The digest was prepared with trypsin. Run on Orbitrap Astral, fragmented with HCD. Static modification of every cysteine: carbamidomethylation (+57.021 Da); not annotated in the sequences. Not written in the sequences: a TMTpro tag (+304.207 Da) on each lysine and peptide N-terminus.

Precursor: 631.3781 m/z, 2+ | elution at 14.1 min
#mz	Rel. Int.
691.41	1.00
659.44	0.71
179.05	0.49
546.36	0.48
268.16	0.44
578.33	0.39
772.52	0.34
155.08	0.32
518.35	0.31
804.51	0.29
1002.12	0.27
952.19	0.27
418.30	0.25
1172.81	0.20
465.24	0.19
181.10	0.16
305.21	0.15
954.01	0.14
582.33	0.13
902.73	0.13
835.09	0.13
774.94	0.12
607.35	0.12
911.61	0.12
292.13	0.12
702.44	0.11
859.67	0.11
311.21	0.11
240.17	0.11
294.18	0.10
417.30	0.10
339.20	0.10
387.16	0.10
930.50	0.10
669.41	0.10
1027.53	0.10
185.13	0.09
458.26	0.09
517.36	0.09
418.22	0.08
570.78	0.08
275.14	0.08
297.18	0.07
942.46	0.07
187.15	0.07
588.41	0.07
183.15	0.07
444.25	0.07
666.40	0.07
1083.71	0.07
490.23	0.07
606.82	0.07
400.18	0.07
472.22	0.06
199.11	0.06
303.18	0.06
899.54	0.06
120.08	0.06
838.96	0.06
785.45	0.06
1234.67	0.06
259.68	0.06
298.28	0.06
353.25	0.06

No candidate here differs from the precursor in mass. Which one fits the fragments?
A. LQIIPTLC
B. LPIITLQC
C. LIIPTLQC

It is A, LQIIPTLC. Counting the matched b and y ions gives 8 for A, 3 for B and 3 for C.

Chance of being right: 98%
Fragment matches: 179.05 is y1, 292.13 is y2, 490.23 is y4, 418.30 is b1, 546.36 is b2, 659.44 is b3, 772.52 is b4, 1083.71 is b7, 472.22 is y4-H2O, 305.21 is tag ion